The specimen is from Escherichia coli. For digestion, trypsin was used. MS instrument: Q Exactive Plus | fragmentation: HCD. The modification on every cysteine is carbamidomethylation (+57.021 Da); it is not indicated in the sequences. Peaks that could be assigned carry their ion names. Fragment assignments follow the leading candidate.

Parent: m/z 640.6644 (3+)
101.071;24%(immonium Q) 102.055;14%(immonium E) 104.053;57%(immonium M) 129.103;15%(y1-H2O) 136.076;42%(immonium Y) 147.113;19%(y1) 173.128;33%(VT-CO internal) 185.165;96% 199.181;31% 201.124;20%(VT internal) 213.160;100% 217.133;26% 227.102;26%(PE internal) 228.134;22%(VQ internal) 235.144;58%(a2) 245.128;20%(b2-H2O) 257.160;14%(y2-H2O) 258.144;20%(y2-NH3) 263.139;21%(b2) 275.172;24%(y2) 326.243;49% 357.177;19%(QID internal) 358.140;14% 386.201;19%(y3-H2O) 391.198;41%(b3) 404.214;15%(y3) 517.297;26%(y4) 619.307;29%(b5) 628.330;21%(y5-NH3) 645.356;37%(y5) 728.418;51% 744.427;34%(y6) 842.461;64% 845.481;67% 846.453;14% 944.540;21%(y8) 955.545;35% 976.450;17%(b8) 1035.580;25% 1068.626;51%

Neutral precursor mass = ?
Subtract 1.00728 from the m/z and multiply the result by 3: 1918.971 Da.

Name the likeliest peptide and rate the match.
  YVQIDPEMVTVQLEQK (99%)
Further peaks fit a co-eluting peptide: LVLINPELLEK, 2+, precursor 640.90. Ions: b2 213.160, b3 326.243, y6 728.418, y7 842.461, y8 955.545, y9 1068.626